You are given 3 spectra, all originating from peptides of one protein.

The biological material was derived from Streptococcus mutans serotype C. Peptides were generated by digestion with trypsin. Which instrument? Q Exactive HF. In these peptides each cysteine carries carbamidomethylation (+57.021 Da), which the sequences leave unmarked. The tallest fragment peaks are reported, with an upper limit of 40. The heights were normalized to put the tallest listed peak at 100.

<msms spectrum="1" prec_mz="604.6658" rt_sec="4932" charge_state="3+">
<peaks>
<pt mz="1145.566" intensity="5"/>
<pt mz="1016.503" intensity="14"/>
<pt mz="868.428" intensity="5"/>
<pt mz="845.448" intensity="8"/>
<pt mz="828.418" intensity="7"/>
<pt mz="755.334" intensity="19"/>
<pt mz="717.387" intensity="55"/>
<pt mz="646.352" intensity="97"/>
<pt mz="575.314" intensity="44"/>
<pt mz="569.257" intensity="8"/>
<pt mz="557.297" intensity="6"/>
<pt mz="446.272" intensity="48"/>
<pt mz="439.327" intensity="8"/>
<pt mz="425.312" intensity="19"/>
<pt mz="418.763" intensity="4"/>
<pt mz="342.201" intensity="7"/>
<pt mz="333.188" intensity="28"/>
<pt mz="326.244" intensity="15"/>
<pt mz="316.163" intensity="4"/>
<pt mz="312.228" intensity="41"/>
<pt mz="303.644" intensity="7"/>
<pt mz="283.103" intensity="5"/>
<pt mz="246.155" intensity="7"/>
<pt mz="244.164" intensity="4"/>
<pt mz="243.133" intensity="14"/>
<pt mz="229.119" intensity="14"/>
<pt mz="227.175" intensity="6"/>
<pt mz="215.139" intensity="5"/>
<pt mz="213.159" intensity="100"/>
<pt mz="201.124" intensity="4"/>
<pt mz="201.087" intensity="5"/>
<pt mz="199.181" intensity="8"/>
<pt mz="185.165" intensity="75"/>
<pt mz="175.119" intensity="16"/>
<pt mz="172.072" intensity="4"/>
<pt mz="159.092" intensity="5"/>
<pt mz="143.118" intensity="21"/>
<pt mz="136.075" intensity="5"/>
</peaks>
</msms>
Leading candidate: VLVILEEGNQAAELSAR
ID confidence: 0.99
Close rivals: nothing close
Labelled peaks:
* 175.119 = y(1)
* 246.155 = y(2)
* 333.188 = y(3)
* 446.272 = y(4)
* 575.314 = y(5)
* 646.352 = y(6)
* 717.387 = y(7)
* 845.448 = y(8)
* 1016.503 = y(10)
* 213.159 = b(2)
* 312.228 = b(3)
* 425.312 = b(4)
* 316.163 = y(3)-NH3
* 828.418 = y(8)-NH3
* 185.165 = a(2)
* 172.072 = int GN
* 199.181 = int IL-CO
* 201.087 = int AE
* 201.124 = int LS
* 215.139 = int LE-CO
* 227.175 = int IL
* 243.133 = int LE
* 326.244 = int LVI
* 439.327 = int LVIL

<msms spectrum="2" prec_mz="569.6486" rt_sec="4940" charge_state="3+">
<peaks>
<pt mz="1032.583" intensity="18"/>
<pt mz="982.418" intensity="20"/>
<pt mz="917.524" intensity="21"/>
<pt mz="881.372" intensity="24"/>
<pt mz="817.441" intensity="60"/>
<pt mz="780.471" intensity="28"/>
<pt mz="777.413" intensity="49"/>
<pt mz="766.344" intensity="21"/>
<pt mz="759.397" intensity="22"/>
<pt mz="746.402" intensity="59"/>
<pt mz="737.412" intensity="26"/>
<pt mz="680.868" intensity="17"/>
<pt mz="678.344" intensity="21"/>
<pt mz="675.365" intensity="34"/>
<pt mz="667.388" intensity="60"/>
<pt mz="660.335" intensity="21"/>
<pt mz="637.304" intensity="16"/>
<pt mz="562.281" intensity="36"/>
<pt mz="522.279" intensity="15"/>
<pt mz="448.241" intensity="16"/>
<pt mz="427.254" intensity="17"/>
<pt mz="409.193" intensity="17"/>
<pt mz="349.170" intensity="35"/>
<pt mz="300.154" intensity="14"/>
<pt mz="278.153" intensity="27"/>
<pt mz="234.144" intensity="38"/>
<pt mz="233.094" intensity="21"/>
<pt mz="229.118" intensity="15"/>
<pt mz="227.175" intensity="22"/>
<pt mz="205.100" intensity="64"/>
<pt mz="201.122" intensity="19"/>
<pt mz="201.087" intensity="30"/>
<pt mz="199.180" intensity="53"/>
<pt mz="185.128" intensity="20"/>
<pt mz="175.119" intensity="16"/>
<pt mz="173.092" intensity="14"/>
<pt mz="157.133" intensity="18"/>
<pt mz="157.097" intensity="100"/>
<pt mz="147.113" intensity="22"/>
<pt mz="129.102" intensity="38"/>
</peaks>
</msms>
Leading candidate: TKEFATVLAALNVDSK
ID confidence: 0.99
Close rivals: nothing close
Labelled peaks:
* 147.113 = y(1)
* 234.144 = y(2)
* 349.170 = y(3)
* 448.241 = y(4)
* 562.281 = y(5)
* 675.365 = y(6)
* 746.402 = y(7)
* 817.441 = y(8)
* 678.344 = b(6)
* 777.413 = b(7)
* 1032.583 = b(10)
* 129.102 = y(1)-H2O
* 660.335 = b(6)-H2O
* 759.397 = b(7)-H2O
Looks chimeric with: LIEAVAETDEDLMMK (3+, m/z 569.94): b(2) 227.175, y(2) 278.153, y(3) 409.193, b(4) 427.254, y(4) 522.279, y(5) 637.304, y(6) 766.344, y(7) 881.372, y(8) 982.418

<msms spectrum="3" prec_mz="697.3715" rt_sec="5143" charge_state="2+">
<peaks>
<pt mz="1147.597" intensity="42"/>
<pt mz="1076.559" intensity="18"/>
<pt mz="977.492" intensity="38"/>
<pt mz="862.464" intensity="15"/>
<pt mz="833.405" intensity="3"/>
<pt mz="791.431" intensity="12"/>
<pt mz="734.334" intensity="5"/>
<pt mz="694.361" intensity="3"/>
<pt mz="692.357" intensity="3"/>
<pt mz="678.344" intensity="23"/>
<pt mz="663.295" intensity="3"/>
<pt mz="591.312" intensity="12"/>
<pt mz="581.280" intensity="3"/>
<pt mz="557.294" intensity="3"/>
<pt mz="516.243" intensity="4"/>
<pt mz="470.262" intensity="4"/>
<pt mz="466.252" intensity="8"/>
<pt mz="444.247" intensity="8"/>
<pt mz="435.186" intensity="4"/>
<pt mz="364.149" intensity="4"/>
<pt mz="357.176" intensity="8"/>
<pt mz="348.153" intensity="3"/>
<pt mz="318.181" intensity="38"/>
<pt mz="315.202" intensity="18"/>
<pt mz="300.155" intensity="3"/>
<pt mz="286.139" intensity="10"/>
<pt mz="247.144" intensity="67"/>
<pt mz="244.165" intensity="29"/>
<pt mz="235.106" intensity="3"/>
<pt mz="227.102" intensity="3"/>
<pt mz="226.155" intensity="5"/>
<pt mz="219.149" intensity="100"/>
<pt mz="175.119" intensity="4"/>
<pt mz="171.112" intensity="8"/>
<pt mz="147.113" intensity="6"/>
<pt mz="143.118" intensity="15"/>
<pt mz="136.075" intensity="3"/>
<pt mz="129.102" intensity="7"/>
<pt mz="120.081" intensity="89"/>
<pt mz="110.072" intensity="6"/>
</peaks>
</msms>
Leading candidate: FVAVDALSFEAPK
ID confidence: 0.99
Close rivals: nothing close
Labelled peaks:
* 147.113 = y(1)
* 244.165 = y(2)
* 315.202 = y(3)
* 444.247 = y(4)
* 591.312 = y(5)
* 678.344 = y(6)
* 791.431 = y(7)
* 862.464 = y(8)
* 977.492 = y(9)
* 1076.559 = y(10)
* 1147.597 = y(11)
* 247.144 = b(2)
* 318.181 = b(3)
* 129.102 = y(1)-H2O
* 226.155 = y(2)-H2O
* 219.149 = a(2)
* 143.118 = int VA-CO
* 171.112 = int VA
* 235.106 = int SF
* 286.139 = int AVD
* 300.155 = int DAL
* 348.153 = int FEA
* 357.176 = int AVDA
* 364.149 = int SFE
* 435.186 = int SFEA
* 120.081 = immonium F

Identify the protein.
Large ribosomal subunit protein uL4 (rplD, A0AAX1K1J5).

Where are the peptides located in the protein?
FVAVDALSFEAPK (123-135), TKEFATVLAALNVDSK (136-151), VLVILEEGNQAAELSAR (152-168).

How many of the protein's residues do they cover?
The covered part amounts to 46 of 207 residues (22%).